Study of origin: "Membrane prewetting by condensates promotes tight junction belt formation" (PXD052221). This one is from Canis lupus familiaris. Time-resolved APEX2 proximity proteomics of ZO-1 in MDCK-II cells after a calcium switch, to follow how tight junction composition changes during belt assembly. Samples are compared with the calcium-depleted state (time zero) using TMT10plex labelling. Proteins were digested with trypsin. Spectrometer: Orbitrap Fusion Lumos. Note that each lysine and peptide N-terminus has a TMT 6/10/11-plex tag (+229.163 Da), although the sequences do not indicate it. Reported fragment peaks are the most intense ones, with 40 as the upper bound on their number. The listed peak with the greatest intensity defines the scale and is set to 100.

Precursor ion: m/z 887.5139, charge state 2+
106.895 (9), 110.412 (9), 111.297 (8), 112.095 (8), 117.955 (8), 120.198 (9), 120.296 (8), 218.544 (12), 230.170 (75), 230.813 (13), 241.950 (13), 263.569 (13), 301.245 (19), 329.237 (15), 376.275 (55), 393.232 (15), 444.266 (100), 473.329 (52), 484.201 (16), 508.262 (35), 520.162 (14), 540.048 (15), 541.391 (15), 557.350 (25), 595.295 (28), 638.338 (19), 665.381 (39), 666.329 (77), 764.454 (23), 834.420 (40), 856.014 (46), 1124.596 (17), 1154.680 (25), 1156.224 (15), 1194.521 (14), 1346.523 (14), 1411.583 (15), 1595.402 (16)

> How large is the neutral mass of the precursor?
1773.013 Da. Working: subtract the proton mass 1.00728 from the m/z, then multiply by 2.

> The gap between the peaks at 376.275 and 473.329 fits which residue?
The distance between the peaks is 97.054, which fits the residue mass of proline (P), 97.053.

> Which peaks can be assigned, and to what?
y1: 376.275
y2: 473.329
b1: 329.237
b2: 444.266
b3: 557.350
a1: 301.245
tag ion: 230.170

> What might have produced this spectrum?
VDLPSVNLSM(+15.99)PK
Reliability: 99%

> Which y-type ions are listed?
y1 and y2.

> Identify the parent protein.
AHNAK nucleoprotein (AHNAK, A0A8C0MJ24), residues 5531 to 5542.